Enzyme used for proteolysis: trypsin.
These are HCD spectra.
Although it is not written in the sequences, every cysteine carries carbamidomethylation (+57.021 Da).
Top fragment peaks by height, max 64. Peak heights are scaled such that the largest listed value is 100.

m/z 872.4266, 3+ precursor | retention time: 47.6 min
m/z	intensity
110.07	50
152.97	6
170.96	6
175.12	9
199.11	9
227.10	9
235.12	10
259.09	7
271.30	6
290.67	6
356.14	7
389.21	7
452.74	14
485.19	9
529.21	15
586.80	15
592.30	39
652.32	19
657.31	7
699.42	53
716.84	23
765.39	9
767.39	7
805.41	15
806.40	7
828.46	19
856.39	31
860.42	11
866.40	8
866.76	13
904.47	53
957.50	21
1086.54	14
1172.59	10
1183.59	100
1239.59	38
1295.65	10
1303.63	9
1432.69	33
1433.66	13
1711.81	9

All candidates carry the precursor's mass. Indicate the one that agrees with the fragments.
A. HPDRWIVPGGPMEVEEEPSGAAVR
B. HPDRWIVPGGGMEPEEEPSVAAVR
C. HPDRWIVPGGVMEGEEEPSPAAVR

Select B (HPDRWIVPGGGMEPEEEPSVAAVR). Matched b and y ions per candidate: 8 for A, 20 for B and 8 for C.

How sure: very high, 99%
Identified fragments: y11 at 1183.59, y7 at 699.42, b7 at 904.47, imm. H at 110.07, y11++ at 592.30, y23++ at 1239.59, b13 at 1432.69, y17++ at 856.39, b13++ at 716.84, y9 at 957.50, y8 at 828.46, b12++ at 652.32, b6 at 805.41, b11++ at 586.80, internal PGGGME at 529.21, y10 at 1086.54, b7++ at 452.74, precursor-NH3+++ at 866.76, b11 at 1172.59, b2 at 235.12, b12 at 1303.63, y17 at 1711.81, internal EP at 227.10, internal EPEE at 485.19, y1 at 175.12, internal EP-CO at 199.11, internal EPE at 356.14, internal EE at 259.09